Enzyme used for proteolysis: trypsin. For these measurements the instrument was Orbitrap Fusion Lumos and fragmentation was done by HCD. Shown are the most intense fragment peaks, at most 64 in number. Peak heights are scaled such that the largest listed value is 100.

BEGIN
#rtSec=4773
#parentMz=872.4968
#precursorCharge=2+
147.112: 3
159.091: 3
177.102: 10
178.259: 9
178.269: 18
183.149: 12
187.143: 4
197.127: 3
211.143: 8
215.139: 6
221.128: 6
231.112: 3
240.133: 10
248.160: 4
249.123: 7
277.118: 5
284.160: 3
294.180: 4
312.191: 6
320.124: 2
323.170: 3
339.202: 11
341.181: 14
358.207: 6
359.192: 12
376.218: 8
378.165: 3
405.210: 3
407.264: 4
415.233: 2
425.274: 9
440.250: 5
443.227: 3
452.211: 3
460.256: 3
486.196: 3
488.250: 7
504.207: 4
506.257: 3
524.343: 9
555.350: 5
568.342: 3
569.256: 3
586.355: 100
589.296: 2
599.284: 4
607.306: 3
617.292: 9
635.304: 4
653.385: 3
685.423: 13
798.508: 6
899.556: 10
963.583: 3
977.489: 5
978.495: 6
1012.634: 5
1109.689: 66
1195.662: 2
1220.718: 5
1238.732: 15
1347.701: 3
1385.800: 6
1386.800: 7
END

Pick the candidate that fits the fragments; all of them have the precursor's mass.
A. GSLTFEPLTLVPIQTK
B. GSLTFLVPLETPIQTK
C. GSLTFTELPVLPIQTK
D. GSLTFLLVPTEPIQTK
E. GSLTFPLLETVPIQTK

A, peptide GSLTFEPLTLVPIQTK. How many b and y ions match? 15 for A, 8 for B, 10 for C, 8 for D and 9 for E.

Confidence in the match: 99%
Fragment assignments: 586.355 (y5), 1109.689 (y10), 1238.732 (y11), 341.181 (b4-H2O), 685.423 (y6), 183.149 (PL-CO internal), 359.192 (b4), 339.202 (PIQ internal), 899.556 (y8), 240.133 (b3-H2O), 425.274 (PLTL internal), 524.343 (PLTLV internal), 617.292 (b6-H2O), 376.218 (y3), 211.143 (PL internal), 1386.800 (y12 isotope), 249.123 (TF internal), 488.250 (b5-H2O), 221.128 (TF-CO internal), 1385.800 (y12), 215.139 (LT internal), 798.508 (y7), 312.191 (PLT internal), 358.207 (y3-H2O), 1012.634 (y9), 440.250 (PIQT internal), 277.118 (FE internal), 555.350 (y10++), 1220.718 (y11-H2O), 294.180 (PLT-H2O internal), 187.143 (LT-CO internal), 635.304 (b6), 248.160 (y2), 378.165 (TFE internal), 568.342 (y5-H2O), 231.112 (TF-H2O internal), 607.306 (a6), 147.112 (y1), 197.127 (VP internal), 506.257 (b5)